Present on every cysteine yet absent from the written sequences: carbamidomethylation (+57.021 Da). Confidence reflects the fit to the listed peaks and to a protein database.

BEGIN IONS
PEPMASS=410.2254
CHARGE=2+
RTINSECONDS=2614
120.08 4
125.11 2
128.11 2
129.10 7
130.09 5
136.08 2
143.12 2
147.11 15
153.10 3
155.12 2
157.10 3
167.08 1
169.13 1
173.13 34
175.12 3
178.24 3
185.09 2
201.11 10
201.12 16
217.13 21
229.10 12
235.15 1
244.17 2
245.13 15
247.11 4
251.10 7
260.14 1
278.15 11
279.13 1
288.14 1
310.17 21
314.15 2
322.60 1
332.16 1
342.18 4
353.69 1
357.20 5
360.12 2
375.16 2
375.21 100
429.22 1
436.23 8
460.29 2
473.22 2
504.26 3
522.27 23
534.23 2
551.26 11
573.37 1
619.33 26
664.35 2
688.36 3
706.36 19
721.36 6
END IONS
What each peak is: 147.11: y1, 278.15: y2, 375.21: y3, 522.27: y4, 619.33: y5, 310.17: y5^2, 706.36: y6, 353.69: y6^2, 201.12: b2, 129.10: y1-H2O, 130.09: y1-NH3, 260.14: y2-H2O, 357.20: y3-H2O, 504.26: y4-H2O, 173.13: a2, 157.10: int SP-CO, 167.08: int SP-H2O, 185.09: int SP, 201.11: int PM-CO, 217.13: int PF-CO, 229.10: int PM, 245.13: int PF, 314.15: int SPF-H2O, 332.16: int SPF, 342.18: int PFP, 429.22: int SPFP, 473.22: int PFPM, 120.08: immonium F
Match: ISPFPMK
Confidence: confident
PTMs: none
Elemental formula: C39H62N8O9S
Calculated mass: 818.4360 Da
Bond coverage: 6 of 6
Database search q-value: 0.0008
Residues whose order the peaks leave open: none

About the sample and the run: Sampled organism(s): Moorella thermoacetica ATCC 39073. Experimental condition: strain: ATCC 39073. Digestion was done with trypsin. These are HCD spectra acquired on Orbitrap Fusion Lumos.